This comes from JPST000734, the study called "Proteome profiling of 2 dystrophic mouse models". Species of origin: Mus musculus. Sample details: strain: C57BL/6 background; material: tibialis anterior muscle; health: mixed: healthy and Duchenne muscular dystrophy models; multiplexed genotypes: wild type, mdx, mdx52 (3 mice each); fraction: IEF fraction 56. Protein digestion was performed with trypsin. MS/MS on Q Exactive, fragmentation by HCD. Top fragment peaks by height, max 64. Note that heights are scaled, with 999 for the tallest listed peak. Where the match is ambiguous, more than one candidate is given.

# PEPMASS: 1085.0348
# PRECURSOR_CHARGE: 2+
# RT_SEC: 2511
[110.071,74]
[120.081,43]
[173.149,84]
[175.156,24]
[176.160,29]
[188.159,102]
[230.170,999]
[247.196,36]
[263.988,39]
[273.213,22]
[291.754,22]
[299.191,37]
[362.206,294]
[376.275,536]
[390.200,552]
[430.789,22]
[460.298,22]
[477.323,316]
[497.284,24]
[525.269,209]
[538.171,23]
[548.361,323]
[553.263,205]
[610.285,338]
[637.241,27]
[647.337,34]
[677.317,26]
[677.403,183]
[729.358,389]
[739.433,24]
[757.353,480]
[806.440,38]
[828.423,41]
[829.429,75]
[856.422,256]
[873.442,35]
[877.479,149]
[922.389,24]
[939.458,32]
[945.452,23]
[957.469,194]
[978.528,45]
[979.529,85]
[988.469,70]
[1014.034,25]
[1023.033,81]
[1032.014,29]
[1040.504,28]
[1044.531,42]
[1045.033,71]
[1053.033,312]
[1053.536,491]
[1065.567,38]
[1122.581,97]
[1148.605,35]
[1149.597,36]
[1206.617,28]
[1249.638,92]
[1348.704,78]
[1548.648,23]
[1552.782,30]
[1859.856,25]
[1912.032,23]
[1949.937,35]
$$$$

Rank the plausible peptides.
[TMT6plex]-C[Carbamidomethyl]YGFVTM[Oxidation]STAEEATK[TMT6plex], probability 0.99

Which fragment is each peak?
120.081: F immonium, 230.170: whole tag, 362.206: a1, 376.275: y1, 390.200: b1, 460.298: y2-NH3, 477.323: y2, 525.269: a2, 548.361: y3, 553.263: b2, 610.285: b3, 677.403: y4, 729.358: a4, 757.353: b4, 806.440: y5, 828.423: a5, 856.422: b5, 877.479: y6, 939.458: b6-H2O, 957.469: b6, 978.528: y7, 1040.504: b7-CH4SO, 1053.033: precursor-CH4SO++, 1053.536: precursor-CH4SO++ isotope, 1065.567: y8, 1148.605: y9-CH4SO, 1249.638: y10-CH4SO

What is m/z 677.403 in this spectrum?
Assignment for m/z 677.403: y4, i.e. the last 4 residues (EATK), charge 1+.

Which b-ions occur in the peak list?
b1, b2, b3, b4, b5 and b6.

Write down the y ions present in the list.
y1, y2, y3, y4, y5, y6, y7 and y8.

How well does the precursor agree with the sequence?
Calculation gives m/z 1085.0340, hence an error of +0.7 ppm.